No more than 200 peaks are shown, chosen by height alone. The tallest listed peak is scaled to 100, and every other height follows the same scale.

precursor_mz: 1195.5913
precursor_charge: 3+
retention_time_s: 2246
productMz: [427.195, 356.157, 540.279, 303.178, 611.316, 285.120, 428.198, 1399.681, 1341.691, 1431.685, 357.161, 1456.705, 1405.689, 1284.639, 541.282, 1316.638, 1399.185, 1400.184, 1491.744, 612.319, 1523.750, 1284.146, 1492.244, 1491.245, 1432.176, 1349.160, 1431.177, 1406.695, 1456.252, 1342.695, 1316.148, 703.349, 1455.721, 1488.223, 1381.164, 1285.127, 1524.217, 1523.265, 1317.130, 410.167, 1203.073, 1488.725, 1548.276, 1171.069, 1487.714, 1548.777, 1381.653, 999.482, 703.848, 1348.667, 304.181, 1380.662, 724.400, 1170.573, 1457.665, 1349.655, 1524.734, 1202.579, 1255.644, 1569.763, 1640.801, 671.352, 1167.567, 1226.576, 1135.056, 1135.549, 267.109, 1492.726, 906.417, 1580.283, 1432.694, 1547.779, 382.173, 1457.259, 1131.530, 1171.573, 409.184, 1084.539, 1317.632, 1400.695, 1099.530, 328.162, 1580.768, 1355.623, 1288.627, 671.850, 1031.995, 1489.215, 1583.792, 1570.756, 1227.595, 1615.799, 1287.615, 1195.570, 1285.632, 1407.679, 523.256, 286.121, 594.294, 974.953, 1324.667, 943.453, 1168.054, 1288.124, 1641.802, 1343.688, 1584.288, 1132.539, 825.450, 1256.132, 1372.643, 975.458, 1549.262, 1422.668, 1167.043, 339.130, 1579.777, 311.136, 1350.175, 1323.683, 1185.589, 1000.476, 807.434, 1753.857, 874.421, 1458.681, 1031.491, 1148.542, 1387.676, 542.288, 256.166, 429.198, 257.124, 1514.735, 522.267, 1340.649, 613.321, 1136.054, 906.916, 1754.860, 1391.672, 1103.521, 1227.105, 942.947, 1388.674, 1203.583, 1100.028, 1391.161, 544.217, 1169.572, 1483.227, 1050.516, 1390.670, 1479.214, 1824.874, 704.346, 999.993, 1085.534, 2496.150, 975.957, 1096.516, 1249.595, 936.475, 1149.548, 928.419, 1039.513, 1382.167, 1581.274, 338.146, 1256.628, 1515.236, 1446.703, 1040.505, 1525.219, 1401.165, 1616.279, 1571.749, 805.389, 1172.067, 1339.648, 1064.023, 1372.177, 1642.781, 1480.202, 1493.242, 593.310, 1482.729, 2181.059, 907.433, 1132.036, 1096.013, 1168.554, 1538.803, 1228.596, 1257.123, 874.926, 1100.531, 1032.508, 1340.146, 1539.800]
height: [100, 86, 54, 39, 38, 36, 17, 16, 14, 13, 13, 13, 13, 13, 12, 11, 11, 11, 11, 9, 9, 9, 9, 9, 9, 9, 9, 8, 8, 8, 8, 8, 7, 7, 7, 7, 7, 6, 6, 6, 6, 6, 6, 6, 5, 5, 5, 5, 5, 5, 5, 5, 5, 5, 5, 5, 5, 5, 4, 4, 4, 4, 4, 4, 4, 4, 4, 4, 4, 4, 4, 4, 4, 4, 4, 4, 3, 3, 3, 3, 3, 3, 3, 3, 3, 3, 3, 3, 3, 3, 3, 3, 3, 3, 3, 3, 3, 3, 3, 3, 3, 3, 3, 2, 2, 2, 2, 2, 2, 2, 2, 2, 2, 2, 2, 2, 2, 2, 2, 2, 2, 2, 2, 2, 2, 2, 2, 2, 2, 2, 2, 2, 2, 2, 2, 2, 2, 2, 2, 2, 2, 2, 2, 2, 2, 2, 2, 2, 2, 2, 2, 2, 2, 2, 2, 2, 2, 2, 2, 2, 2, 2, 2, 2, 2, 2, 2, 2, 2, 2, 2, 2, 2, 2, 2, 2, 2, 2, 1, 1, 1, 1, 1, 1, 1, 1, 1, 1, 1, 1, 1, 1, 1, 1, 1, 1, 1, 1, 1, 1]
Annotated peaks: 303.178: y(3) +AGR; 805.389: y(8); 1148.542: y(11) +PVM[Oxidation]; 1405.689: y(13) +TR; 703.349: y(13)^2; 906.417: y(17)^2; 974.953: y(18)^2 +H; 1031.491: y(19)^2 +I; 1096.013: y(20)^2 +E; 1131.530: y(21)^2 +A; 1167.043: y(22)^2 +A; 1202.579: y(23)^2 +A; 1287.615: y(25)^2 +GL; 1316.148: y(26)^2 +G; 1380.662: y(27)^2 +E; 1431.177: y(28)^2 +T; 1487.714: y(29)^2 +L; 1523.265: y(30)^2 +A; 1579.777: y(31)^2 +L; 285.120: b(3) +[Formyl]-AAN; 356.157: b(4) +A; 427.195: b(5) +A; 540.279: b(6) +L; 611.316: b(7) +A; 724.400: b(8) +L; 825.450: b(9) +T; 1323.683: b(15); 1390.670: b(28)^2; 1084.539: y(11)-CH4SO; 1341.691: y(13)-CH4SO; 1387.676: y(13)-H2O; 671.352: y(13)-CH4SO^2; 874.421: y(17)-CH4SO^2; 942.947: y(18)-CH4SO^2; 1064.023: y(20)-CH4SO^2; 1099.530: y(21)-CH4SO^2; 1135.056: y(22)-CH4SO^2; 1170.573: y(23)-CH4SO^2; 1348.667: y(27)-CH4SO^2; 1399.185: y(28)-CH4SO^2; 1422.668: y(28)-NH3^2; 1455.721: y(29)-CH4SO^2; 1479.214: y(29)-NH3^2; 1491.245: y(30)-CH4SO^2; 1514.735: y(30)-NH3^2; 1547.779: y(31)-CH4SO^2; 267.109: b(3)-H2O; 338.146: b(4)-H2O; 339.130: b(4)-NH3; 409.184: b(5)-H2O; 410.167: b(5)-NH3; 522.267: b(6)-H2O; 523.256: b(6)-NH3; 593.310: b(7)-H2O; 594.294: b(7)-NH3; 807.434: b(9)-H2O; 936.475: b(10)-H2O; 1050.516: b(12)-H2O; 257.124: a(3); 328.162: a(4); 256.166: int(AAL); 286.121: b(3) 13C; 304.181: y(3) 13C; 357.161: b(4) 13C; 428.198: b(5) 13C; 429.198: b(5) 13C2; 541.282: b(6) 13C; 542.288: b(6) 13C2; 612.319: b(7) 13C; 613.321: b(7) 13C2; 671.850: y(13)-CH4SO^2 13C; 703.848: y(13)^2 13C; 704.346: y(13)^2 13C2; 874.926: y(17)-CH4SO^2 13C; 906.916: y(17)^2 13C; 943.453: y(18)-CH4SO^2 13C; 975.458: y(18)^2 13C; 975.957: y(18)^2 13C2; 1031.995: y(19)^2 13C; 1085.534: y(11)-CH4SO 13C; 1096.516: y(20)^2 13C; 1100.028: y(21)-CH4SO^2 13C; 1100.531: y(21)-CH4SO^2 13C2; 1132.036: y(21)^2 13C; 1132.539: y(21)^2 13C2; 1135.549: y(22)-CH4SO^2 13C; 1136.054: y(22)-CH4SO^2 13C2; 1149.548: y(11) 13C; 1171.069: y(23)-CH4SO^2 13C; 1171.573: y(23)-CH4SO^2 13C2; 1172.067: y(23)-CH4SO^2 13C3; 1203.073: y(23)^2 13C; 1203.583: y(23)^2 13C2; 1288.124: y(25)^2 13C; 1288.627: y(25)^2 13C2; 1342.695: y(13)-CH4SO 13C; 1343.688: y(13)-CH4SO 13C2; 1349.160: y(27)-CH4SO^2 13C; 1349.655: y(27)-CH4SO^2 13C2; 1381.164: y(27)^2 13C; 1388.674: y(13)-H2O 13C; 1391.161: b(28)^2 13C; 1391.672: b(28)^2 13C2; 1399.681: y(28)-CH4SO^2 13C; 1400.184: y(28)-CH4SO^2 13C2; 1400.695: y(28)-CH4SO^2 13C3; 1406.695: y(13) 13C; 1431.685: y(28)^2 13C; 1432.176: y(28)^2 13C2; 1488.223: y(29)^2 13C; 1488.725: y(29)^2 13C2; 1489.215: y(29)^2 13C3; 1491.744: y(30)-CH4SO^2 13C; 1492.244: y(30)-CH4SO^2 13C2; 1515.236: y(30)-NH3^2 13C; 1548.276: y(31)-CH4SO^2 13C; 1548.777: y(31)-CH4SO^2 13C2; 1580.283: y(31)^2 13C
Leading candidate: [Formyl]-AANAALALTEGGLAAAEIHGYADTRPVM[Oxidation]ANTTDAGR
Probability correct: 85%
Other candidates: something unlisted (confidence 15%)
Chemical formula: C150H242N46O54S
Theoretical neutral mass: 3583.7325 Da
Precursor error: +5.4 ppm
Intensity explained: 77%
Bonds covered: 20 of 35
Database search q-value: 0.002
Protein match: Putative Outer membrane protein, OmpA/MotB family (NITMOv2_0198, A0A0K2G6R5)
Location: 368-403
Organism: Nitrospira moscoviensis
Measured neutral mass: 3583.752 Da
Residues whose order the peaks leave open: A1-N3, G12-L13, G20-D23, T24-R25, P26-M28, A29-D33, A34-R36

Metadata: The biological source of the sample is Nitrospira moscoviensis. The sample: strain: M-1; genome: NZ_CP011801.1; material: cells; medium: NOB mineral salts medium with nitrite; setting: membrane bioreactor, steady state; extract: membrane protein fraction (DDM solubilised). The protein sample was treated with trypsin for digestion. Instrument: Q Exactive.